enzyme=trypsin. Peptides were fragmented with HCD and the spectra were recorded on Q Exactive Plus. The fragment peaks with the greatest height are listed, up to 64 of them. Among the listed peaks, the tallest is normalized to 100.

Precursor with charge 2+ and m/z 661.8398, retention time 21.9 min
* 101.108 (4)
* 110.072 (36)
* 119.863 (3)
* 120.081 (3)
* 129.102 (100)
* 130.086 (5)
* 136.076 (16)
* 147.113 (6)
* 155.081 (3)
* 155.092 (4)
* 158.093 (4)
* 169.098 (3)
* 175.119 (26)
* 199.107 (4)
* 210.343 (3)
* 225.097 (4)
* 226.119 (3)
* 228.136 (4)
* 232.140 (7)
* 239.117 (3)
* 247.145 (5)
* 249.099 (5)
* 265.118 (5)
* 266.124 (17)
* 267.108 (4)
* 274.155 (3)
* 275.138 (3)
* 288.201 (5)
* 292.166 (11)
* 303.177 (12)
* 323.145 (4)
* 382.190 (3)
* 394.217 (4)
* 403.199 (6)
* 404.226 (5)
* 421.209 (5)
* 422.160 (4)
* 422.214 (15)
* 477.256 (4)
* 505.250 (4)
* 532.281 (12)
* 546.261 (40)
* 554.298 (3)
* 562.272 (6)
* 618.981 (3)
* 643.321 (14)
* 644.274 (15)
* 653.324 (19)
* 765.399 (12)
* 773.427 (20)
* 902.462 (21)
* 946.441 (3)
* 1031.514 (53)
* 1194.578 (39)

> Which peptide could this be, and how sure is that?
KYEELQQTAGR (99%)

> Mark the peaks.
101.108,a1
136.076,immonium Y
158.093,y1-NH3
175.119,y1
232.140,y2
274.155,b2-H2O
275.138,b2-NH3
292.166,b2
303.177,y3
403.199,b3-H2O
404.226,y4
421.209,b3
532.281,y5
643.321,y6-NH3
653.324,p-NH3++
773.427,y7
902.462,y8
1031.514,y9
1194.578,y10

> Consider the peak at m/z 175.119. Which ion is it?
The signal at m/z 175.119 is annotated y1: the last residue (R), charge 1+.